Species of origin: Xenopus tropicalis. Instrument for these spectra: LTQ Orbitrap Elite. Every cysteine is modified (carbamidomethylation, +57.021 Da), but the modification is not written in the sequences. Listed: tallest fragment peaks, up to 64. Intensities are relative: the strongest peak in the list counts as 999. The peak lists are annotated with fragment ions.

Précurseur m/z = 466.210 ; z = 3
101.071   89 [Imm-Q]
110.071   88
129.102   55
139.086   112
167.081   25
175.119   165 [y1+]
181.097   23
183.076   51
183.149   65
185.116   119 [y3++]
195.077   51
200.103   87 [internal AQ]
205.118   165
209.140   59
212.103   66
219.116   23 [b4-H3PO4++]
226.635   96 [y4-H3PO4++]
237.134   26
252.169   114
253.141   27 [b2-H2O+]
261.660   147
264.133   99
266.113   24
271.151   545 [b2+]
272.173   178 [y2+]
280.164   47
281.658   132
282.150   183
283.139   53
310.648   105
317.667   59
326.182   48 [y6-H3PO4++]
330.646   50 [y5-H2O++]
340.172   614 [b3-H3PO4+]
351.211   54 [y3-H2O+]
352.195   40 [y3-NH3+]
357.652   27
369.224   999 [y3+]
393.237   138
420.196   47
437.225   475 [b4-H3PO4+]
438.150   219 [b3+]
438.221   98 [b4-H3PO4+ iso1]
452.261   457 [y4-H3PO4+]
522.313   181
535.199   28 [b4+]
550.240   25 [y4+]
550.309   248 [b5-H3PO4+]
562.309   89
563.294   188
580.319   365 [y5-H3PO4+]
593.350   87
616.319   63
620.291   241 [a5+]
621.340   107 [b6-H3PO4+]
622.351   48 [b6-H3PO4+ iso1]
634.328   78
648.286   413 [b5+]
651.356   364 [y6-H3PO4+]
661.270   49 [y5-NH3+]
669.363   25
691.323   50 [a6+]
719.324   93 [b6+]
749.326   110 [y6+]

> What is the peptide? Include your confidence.
RNS[Phospho]PLAQT[Phospho]PPR (prob. 0.99)